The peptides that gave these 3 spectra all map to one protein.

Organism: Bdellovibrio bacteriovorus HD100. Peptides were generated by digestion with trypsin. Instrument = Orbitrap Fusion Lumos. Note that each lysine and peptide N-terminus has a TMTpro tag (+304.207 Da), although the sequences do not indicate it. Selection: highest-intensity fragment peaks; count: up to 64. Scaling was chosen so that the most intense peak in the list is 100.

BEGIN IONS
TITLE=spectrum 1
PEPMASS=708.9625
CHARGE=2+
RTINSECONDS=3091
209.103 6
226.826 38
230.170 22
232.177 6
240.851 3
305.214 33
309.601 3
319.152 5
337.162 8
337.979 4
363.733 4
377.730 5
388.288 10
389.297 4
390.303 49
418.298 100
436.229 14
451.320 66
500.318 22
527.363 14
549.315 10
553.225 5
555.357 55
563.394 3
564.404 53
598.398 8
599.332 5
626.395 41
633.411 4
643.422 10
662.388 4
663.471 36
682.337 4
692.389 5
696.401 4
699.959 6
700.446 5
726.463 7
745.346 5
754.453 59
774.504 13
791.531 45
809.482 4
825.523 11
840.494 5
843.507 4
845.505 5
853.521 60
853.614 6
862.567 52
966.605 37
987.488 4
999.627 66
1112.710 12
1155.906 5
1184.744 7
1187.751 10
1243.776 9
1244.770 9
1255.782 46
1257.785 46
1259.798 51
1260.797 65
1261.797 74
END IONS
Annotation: 418.298 -> b1, 451.320 -> y1, 999.627 -> y6, 853.521 -> b5, 754.453 -> b4, 555.357 -> b2, 564.404 -> y2, 862.567 -> y5, 390.303 -> a1, 791.531 -> y4, 626.395 -> b3, 966.605 -> b6, 663.471 -> y3, 305.214 -> intact tag, 500.318 -> y6 2+, 527.363 -> a2, 436.229 -> int HAQV, 774.504 -> y4-NH3, 825.523 -> a5, 598.398 -> a3, 337.162 -> int HAQ, 209.103 -> int HA, 699.959 -> p-H2O 2+, 700.446 -> p-NH3 2+, 377.730 -> b4 2+
Candidate peptides:
1. IHAQVLK (99%)

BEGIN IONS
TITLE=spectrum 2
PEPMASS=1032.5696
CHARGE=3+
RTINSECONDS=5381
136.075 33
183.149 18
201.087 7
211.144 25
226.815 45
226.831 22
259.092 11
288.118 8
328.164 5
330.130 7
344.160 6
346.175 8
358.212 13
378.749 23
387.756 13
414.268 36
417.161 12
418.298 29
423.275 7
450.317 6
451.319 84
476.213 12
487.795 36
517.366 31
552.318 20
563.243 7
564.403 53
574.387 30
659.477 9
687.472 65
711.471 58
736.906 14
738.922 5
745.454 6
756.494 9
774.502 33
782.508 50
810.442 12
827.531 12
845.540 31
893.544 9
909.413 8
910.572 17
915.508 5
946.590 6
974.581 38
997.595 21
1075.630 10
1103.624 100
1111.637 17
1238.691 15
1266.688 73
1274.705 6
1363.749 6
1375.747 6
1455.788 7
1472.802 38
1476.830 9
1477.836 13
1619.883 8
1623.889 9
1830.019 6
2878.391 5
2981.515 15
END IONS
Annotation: 1103.624 -> b8, 451.319 -> y1, 1266.688 -> b9, 687.472 -> b4, 711.471 -> y3, 564.403 -> y2, 782.508 -> y4, 974.581 -> b7, 1472.802 -> y10, 136.075 -> immonium Y, 774.502 -> b5, 517.366 -> b2, 845.540 -> b6, 574.387 -> b3, 418.298 -> b1, 211.144 -> int PI, 997.595 -> y6, 183.149 -> int PI-CO, 1111.637 -> y7, 910.572 -> y5, 1238.691 -> a9, 736.906 -> y10 2+, 358.212 -> int PIF, 1477.836 -> b11 isotope, 417.161 -> int SAEE, 810.442 -> y11 2+, 476.213 -> int PTYN, 827.531 -> b6-H2O, 259.092 -> int EE, 1075.630 -> a8, 756.494 -> b5-H2O, 1476.830 -> b11, 659.477 -> a4, 1623.889 -> b12, 893.544 -> y5-NH3, 346.175 -> int FPT, 1619.883 -> y11, 288.118 -> int SAE, 201.087 -> int AE, 563.243 -> int PTYNS, 1455.788 -> y10-NH3, 330.130 -> int AEE, 946.590 -> a7, 1830.019 -> y13, 1274.705 -> y8, 1375.747 -> y9, 1363.749 -> b10, 915.508 -> y13 2+, 328.164 -> int FPT-H2O
Candidate peptides:
1. IVGISAEEYPIFPTYNSQAFIK (99%)

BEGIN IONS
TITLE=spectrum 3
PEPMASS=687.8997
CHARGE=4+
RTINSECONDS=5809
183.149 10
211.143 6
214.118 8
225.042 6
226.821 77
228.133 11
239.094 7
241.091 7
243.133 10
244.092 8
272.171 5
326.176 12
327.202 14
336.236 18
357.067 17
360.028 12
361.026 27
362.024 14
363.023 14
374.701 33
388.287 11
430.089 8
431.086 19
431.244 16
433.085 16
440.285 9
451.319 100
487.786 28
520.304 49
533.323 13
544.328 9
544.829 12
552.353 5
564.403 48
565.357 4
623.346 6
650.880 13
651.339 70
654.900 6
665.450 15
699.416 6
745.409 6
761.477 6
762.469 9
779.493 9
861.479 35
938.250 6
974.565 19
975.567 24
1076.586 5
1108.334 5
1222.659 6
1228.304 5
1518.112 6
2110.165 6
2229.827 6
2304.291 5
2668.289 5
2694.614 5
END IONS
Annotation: 451.319 -> y1, 651.339 -> b3, 520.304 -> b2, 564.403 -> y2, 861.479 -> b5, 974.565 -> b6, 665.450 -> y3, 327.202 -> int INV, 440.285 -> int LINV, 762.469 -> y4-NH3, 779.493 -> y4, 623.346 -> a3, 1222.659 -> y8, 761.477 -> y4-H2O, 1076.586 -> y7-NH3
Candidate peptides:
1. NTMPILINVLLEADQNTLK (99%)

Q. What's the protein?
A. Beta sliding clamp (dnaN, Q6MRS0).

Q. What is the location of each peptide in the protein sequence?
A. NTMPILINVLLEADQNTLK (25-43), IVGISAEEYPIFPTYNSQAFIK (107-128), IHAQVLK (129-135).

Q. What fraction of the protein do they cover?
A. The sequence coverage is 48 of 368 residues, equal to 13%.